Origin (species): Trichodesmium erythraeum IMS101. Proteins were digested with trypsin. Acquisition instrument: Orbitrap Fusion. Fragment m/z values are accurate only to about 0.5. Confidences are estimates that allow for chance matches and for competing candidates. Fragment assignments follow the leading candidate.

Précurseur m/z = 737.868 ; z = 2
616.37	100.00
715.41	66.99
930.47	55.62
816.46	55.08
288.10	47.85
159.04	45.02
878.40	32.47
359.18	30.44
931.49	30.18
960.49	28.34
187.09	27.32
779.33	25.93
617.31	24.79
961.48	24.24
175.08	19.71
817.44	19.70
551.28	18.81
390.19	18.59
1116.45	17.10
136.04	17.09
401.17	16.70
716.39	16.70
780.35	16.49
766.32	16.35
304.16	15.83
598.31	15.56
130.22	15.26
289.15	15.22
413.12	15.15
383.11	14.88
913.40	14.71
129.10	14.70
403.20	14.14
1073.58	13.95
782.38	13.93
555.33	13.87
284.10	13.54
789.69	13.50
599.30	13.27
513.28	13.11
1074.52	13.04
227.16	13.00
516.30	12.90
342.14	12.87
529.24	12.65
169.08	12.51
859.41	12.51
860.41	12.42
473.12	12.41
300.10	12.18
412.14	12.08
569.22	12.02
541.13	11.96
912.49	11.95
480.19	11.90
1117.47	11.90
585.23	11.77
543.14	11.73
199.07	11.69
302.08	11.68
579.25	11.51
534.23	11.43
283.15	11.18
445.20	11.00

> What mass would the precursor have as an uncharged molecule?
It is 1473.721 Da, since (m/z − 1.00728) × 2 gives that value.

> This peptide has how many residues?
Number of residues: 14.

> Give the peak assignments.
169.08 -> b2-H2O, 175.08 -> y1, 187.09 -> b2, 342.14 -> y3-NH3, 359.18 -> y3, 529.24 -> y5, 598.31 -> y6-H2O, 616.37 -> y6, 617.31 -> y6 isotope, 715.41 -> y7, 716.39 -> y7 isotope, 816.46 -> y8, 817.44 -> y8 isotope, 859.41 -> b8, 912.49 -> y9-H2O, 930.47 -> y9, 931.49 -> y9 isotope, 1116.45 -> b11, 1117.47 -> b11 isotope

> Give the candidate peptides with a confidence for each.
#1 GEGDWNTVSGIIAR 98%